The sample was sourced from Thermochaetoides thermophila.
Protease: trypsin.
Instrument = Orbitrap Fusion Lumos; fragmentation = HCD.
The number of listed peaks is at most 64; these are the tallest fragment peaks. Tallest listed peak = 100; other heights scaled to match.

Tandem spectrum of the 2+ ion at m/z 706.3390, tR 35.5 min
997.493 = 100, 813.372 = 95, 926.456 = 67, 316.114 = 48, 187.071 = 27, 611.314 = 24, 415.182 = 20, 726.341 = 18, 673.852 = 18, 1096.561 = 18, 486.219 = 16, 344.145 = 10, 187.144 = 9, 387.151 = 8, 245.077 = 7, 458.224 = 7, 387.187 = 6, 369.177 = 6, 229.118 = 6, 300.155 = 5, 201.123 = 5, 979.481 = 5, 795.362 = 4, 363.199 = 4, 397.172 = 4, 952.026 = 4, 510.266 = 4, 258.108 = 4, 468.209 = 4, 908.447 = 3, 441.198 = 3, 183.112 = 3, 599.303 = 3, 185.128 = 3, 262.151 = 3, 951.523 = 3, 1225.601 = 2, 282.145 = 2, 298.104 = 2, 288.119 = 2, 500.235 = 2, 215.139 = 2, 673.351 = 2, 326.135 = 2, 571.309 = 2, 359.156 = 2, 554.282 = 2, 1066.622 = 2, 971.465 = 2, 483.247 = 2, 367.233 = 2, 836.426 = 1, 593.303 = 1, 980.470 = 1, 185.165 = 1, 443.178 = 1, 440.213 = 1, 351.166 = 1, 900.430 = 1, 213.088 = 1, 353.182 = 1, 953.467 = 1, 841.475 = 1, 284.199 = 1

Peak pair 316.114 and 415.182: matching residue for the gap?
With a residue mass of 99.068, valine (V) matches the gap of 99.068.

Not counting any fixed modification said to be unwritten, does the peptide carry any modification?
No reportable modification.

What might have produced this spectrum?
ADEVAISDTFTSR (99%)

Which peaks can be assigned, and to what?
y2	262.15
y3	363.20
y4	510.27
y5	611.31
y6	726.34
y7	813.37
y8	926.46
y9	997.49
y10	1096.56
y11	1225.60
b2	187.07
b3	316.11
b4	415.18
b5	486.22
b6	599.30
y5-H2O	593.30
y7-H2O	795.36
y8-H2O	908.45
y9-H2O	979.48
y9-NH3	980.47
b3-H2O	298.10
b4-H2O	397.17
b5-H2O	468.21
a3	288.12
a4	387.19
a5	458.22
a6	571.31
IS-H2O internal	183.11
AI internal	185.13
IS internal	201.12
EV internal	229.12
DE internal	245.08
EVA-H2O internal	282.15
VAI internal	284.20
EVA internal	300.16
DEV-H2O internal	326.14
DEV internal	344.15

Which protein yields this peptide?
Putative cell wall protein (CTHT_0063570, G0SEF6, Chaetomium thermophilum), residues 132 to 144.

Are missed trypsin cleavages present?
Missed cleavages: none.

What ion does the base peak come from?
The ion y9 accounts for m/z 997.493: the last 9 residues (AISDTFTSR), charge 1+.

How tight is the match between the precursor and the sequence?
That is an error of +0.5 ppm, since the calculated m/z is 706.3386.